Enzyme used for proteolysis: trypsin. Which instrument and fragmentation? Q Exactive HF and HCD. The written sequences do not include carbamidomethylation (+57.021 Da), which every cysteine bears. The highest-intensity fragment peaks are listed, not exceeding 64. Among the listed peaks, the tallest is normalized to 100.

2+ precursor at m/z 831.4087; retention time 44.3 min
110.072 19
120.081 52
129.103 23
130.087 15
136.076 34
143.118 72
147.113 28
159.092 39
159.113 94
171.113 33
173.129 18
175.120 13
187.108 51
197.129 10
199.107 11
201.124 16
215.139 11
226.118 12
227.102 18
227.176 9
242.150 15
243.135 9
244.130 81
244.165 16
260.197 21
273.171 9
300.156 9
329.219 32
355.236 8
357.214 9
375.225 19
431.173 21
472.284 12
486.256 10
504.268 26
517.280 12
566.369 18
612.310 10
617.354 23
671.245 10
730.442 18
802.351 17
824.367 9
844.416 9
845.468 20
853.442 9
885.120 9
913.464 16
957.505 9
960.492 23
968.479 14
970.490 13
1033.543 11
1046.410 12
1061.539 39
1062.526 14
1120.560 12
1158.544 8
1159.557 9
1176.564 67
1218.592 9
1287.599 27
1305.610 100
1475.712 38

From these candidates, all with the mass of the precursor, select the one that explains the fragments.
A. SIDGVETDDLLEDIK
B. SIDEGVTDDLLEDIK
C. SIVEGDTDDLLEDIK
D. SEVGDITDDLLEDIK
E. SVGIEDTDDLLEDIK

Final answer: E, SVGIEDTDDLLEDIK.

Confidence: 0.99
Fragment assignments: y11 = 1305.610, a2 = 159.113, b3 = 244.130, int. GI-CO = 143.118, y10 = 1176.564, b2 = 187.108, y9 = 1061.539, y13 = 1475.712, int. GI = 171.113, a4 = 329.219, y1 = 147.113, b12 = 1287.599, y4 = 504.268, y5 = 617.354, y1-H2O = 129.103, y8 = 960.492, y2 = 260.197, y7 = 845.468, y3 = 375.225, y6 = 730.442, y1-NH3 = 130.087, b3-H2O = 226.118, int. IE-CO = 215.139, b5 = 486.256, int. IE = 243.135, b4 = 357.214, int. GIE = 300.156, int. LL = 227.176, b11 = 1158.544